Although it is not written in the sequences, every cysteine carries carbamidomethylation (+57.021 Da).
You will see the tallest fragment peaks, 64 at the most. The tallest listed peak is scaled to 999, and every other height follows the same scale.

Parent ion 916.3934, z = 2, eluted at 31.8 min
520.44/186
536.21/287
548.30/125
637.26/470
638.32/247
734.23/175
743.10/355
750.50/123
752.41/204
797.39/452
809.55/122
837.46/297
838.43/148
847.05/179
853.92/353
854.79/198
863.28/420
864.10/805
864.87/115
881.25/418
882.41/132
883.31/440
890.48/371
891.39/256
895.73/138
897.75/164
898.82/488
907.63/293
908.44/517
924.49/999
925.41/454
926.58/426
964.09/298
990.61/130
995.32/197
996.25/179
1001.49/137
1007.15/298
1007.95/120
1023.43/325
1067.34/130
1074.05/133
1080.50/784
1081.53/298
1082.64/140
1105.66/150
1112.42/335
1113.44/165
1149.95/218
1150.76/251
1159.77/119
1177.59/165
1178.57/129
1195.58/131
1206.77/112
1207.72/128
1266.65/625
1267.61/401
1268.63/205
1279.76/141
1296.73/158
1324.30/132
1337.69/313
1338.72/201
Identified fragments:
y4	536.21
y5	637.26
y6	750.50
y7	837.46
y8	924.49
y9	1023.43
y10	1080.50
y12	1266.65
y13	1337.69
y14²⁺	743.10
b7	752.41
b9	908.44
b12	1195.58
b13	1296.73
b5-H2O	548.30
b9-H2O	890.48
b12-H2O	1177.59
prec-H2O²⁺	907.63
y5 M+1	638.32
y7 M+1	838.43
b9-H2O M+1	891.39
y8 M+1	925.41
y10 M+1	1081.53
b12-H2O M+1	1178.57
y12 M+1	1267.61
y13 M+1	1338.72
Call: SMEFAGEGVSSLTMDDR - firm, 99%
Elemental formula: C74H118N20O30S2; Monoisotopic mass: 1830.7764 Da; Bonds covered: 10 of 16; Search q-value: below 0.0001; Species: Eubacterium limosum; Residues whose order the peaks leave open: S1-E3, G6-E7, M14-R17

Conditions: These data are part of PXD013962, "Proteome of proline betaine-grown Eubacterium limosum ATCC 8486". The sample originates from Eubacterium limosum. Digestion protease: trypsin. MS used: Orbitrap Fusion. The fragment scans are low resolution (about ±0.5 m/z).